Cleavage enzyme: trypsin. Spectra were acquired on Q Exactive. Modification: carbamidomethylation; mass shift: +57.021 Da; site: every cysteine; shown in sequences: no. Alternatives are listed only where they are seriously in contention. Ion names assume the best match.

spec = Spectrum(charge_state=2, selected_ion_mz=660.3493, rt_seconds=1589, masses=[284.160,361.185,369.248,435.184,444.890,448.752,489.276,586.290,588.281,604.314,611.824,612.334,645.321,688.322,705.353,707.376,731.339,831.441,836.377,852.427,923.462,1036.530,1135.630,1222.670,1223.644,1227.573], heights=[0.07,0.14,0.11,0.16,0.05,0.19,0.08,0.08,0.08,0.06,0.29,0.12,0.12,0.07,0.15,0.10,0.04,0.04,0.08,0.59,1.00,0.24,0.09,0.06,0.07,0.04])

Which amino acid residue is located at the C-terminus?
Arginine, R.

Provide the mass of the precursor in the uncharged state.
Mass (neutral) 1318.684 Da, computed as (m/z − 1.00728) × 2.

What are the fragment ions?
b3 284.160, y3 361.185, y4 489.276, y5-H2O 586.290, y5 604.314, y11^2+ 611.824, y6-NH3 688.322, y6 705.353, b8 831.441, y7 852.427, y8 923.462, y9 1036.530, y10 1135.630

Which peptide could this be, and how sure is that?
PSVIAFTDKGER
Assignment confidence: 0.99

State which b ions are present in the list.
b3 and b8.